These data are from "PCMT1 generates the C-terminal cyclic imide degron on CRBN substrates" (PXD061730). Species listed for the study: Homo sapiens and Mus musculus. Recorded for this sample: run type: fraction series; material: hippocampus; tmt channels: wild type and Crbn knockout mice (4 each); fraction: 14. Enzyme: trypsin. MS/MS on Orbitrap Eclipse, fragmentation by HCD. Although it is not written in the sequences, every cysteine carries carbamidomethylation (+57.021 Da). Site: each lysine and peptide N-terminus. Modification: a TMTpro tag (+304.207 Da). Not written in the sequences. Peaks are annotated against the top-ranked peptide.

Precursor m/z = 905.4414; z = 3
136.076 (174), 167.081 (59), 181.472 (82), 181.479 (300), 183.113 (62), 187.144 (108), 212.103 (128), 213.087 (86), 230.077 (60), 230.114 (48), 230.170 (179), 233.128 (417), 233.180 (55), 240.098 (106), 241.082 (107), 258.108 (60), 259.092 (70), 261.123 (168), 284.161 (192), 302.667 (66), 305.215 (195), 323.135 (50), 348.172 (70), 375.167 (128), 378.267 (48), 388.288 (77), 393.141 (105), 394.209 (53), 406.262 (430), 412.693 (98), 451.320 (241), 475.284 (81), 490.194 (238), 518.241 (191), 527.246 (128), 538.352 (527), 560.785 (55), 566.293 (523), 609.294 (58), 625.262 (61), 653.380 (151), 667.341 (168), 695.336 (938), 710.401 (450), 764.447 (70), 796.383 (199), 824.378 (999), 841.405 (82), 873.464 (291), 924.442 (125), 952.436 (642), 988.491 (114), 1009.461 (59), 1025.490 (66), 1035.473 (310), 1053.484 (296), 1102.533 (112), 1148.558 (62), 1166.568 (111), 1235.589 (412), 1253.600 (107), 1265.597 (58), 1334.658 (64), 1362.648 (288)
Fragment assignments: 451.32 y1 +K, 538.35 y2 +S, 653.38 y3 +D, 710.40 y4 +G, 873.46 y5 +Y, 988.49 y6 +D, 1102.53 y7 +N, 1265.60 y8 +Y, 1362.65 y9 +P, 406.26 b1 +T, 566.29 b2 +C, 695.34 b3 +E, 824.38 b4 +E, 952.44 b5 +Q, 1053.48 b6 +T, 1166.57 b7 +L, 1253.60 b8 +S, 1035.47 b6-18, 1148.56 b7-18, 1235.59 b8-18, 1334.66 b9-18, 378.27 a1, 667.34 a3, 796.38 a4, 924.44 a5, 1025.49 a6, 212.10 int(QT-18), 230.08 int(ND), 230.11 int(QT), 233.13 int(PY-28), 240.10 int(EQ-18), 241.08 int(EE-18), 258.11 int(EQ), 259.09 int(EE), 261.12 int(PY), 284.16 int(SVP), 375.17 int(PYN), 393.14 int(YND), 490.19 int(PYND), 136.08 immonium Y, 305.22 cleaved tag
Peptide candidates:
1. TCEEQTLSVPYNDYGDSK | near certain
Mods: only the fixed ones; Molecular formula: C104[13C]14H182N24[15N]4O42S; Theoretical neutral mass: 2713.3038 Da; Explained intensity: 82%; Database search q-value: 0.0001; Measured neutral mass: 2713.302 Da; Stretches of unproven order: none